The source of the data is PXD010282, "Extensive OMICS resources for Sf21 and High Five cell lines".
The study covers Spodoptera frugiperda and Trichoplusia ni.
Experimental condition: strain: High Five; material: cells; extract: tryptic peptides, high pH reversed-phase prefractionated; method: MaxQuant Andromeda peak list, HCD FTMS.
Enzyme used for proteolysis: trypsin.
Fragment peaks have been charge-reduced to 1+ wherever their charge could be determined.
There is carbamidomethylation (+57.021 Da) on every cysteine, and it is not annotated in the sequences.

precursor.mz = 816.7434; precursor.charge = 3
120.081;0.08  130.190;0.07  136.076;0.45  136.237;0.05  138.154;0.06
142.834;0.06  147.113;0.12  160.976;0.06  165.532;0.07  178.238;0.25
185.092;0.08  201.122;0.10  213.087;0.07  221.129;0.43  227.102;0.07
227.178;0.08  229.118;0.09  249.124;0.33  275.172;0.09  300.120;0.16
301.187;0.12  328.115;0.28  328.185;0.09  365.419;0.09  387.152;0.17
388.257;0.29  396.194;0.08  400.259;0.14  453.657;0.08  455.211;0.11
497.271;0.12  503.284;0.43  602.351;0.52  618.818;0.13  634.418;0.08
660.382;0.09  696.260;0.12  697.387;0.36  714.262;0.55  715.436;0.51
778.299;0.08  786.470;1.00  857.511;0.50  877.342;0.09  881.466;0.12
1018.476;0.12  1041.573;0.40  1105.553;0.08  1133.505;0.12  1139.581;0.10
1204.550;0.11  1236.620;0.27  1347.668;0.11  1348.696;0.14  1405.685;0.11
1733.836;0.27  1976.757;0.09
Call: GTGIVTSVPSDSPDDYAALVDLQK
Estimated probability: 90%
Theoretical neutral mass: 2447.2068 Da; Cleavages seen: 9 of 23; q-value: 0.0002; Observed mass: 2447.208 Da
Fragment matches:
120.081;0.08(n/a)  130.190;0.07(n/a)  136.076;0.45(immonium Y)  136.237;0.05(n/a)  138.154;0.06(n/a)
142.834;0.06(n/a)  147.113;0.12(y1)  160.976;0.06(n/a)  165.532;0.07(n/a)  178.238;0.25(n/a)
185.092;0.08(int. PS)  201.122;0.10(int. VT)  213.087;0.07(int. PD)  221.129;0.43(n/a)  227.102;0.07(n/a)
227.178;0.08(n/a)  229.118;0.09(int. DL)  249.124;0.33(n/a)  275.172;0.09(y2)  300.120;0.16(int. PSD)
301.187;0.12(n/a)  328.115;0.28(int. PDD)  328.185;0.09(int. LVD)  365.419;0.09(n/a)  387.152;0.17(int. PSDS)
388.257;0.29(y3)  396.194;0.08(n/a)  400.259;0.14(n/a)  453.657;0.08(n/a)  455.211;0.11(n/a)
497.271;0.12(n/a)  503.284;0.43(y4)  602.351;0.52(y5)  618.818;0.13(n/a)  634.418;0.08(n/a)
660.382;0.09(n/a)  696.260;0.12(n/a)  697.387;0.36(b8-H2O)  714.262;0.55(n/a)  715.436;0.51(y6)
778.299;0.08(n/a)  786.470;1.00(y7)  857.511;0.50(y8)  877.342;0.09(n/a)  881.466;0.12(b10-H2O)
1018.476;0.12(n/a)  1041.573;0.40(n/a)  1105.553;0.08(n/a)  1133.505;0.12(n/a)  1139.581;0.10(n/a)
1204.550;0.11(n/a)  1236.620;0.27(n/a)  1347.668;0.11(n/a)  1348.696;0.14(n/a)  1405.685;0.11(n/a)
1733.836;0.27(y16)  1976.757;0.09(n/a)